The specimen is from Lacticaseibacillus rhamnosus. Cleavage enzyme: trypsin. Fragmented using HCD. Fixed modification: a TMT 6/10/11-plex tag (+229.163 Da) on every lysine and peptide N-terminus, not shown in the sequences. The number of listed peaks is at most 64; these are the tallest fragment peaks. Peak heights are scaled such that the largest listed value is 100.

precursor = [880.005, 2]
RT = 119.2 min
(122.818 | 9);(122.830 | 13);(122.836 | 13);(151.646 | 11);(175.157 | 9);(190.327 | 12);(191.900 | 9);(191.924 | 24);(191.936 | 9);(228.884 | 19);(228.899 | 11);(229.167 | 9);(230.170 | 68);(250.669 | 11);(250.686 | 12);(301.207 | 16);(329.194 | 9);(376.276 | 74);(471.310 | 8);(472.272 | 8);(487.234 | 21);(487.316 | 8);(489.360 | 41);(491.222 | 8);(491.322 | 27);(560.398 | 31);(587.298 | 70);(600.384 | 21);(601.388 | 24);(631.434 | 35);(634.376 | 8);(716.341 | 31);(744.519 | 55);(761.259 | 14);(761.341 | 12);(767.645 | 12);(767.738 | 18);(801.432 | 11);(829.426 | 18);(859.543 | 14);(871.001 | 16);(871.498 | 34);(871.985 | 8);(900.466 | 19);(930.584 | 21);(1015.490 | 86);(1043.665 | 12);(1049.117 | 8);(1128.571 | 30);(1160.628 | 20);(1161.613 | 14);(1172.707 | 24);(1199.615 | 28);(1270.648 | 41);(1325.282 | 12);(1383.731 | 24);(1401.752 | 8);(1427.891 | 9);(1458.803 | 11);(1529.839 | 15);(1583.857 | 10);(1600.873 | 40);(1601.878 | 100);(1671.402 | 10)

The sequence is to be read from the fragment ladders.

Taking the precursor at m/z 880.005 with its charge of 2+, we get a neutral mass of 1757.995 Da.

The y series is read from the C-terminus and starts from water plus a proton (19.018):
y1 376.276: +357.258 = K(+229.16)
y2 489.360: +113.084 = L/I
y3 560.398: +71.038 = A
y4 631.434: +71.036 = A
y5 744.519: +113.085 = L/I
y6 859.543: +115.024 = D
y7 930.584: +71.041 = A
y8 1043.665: +113.081 = L/I
y9 1172.707: +129.042 = E
y? 1458.803: +286.096 = a stretch that the mass alone does not identify
Mass difference, last y ion to MH+: 300.20 = A with the terminal +229.16

Series: b; read from: N-terminus; start: a proton (1.007):
b1 301.207: +300.200 = A with the terminal +229.16
b3 472.272: +171.065 = a gap consistent with G + N
b4 587.298: +115.026 = D
b5 716.341: +129.043 = E
b6 829.426: +113.085 = L/I
b7 900.466: +71.040 = A
b8 1015.490: +115.024 = D
b9 1128.571: +113.081 = L/I
b10 1199.615: +71.044 = A
b11 1270.648: +71.033 = A
b12 1383.731: +113.083 = L/I
(MH+ - H2O) less the final b ion: 357.26 = K(+229.16)

Putting the steps together: A[171.065]DELADLAALK. This is not a full sequence. Each L may be isoleucine.

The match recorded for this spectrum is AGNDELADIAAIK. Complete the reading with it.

- GN: calculated 171.064, observed 171.065
Its calculated mass is 1757.993 Da, and the precursor gives 1757.995.

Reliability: 99%
Marked peaks: 230.170 is cleaved tag, 301.207 is b1, 376.276 is y1, 472.272 is b3, 489.360 is y2, 560.398 is y3, 587.298 is b4, 631.434 is y4, 716.341 is b5, 744.519 is y5, 801.432 is a6, 829.426 is b6, 859.543 is y6, 871.001 is precursor-18(2+), 871.498 is precursor-17(2+), 900.466 is b7, 930.584 is y7, 1015.490 is b8, 1043.665 is y8, 1128.571 is b9, 1172.707 is y9, 1199.615 is b10, 1270.648 is b11, 1383.731 is b12, 1458.803 is y12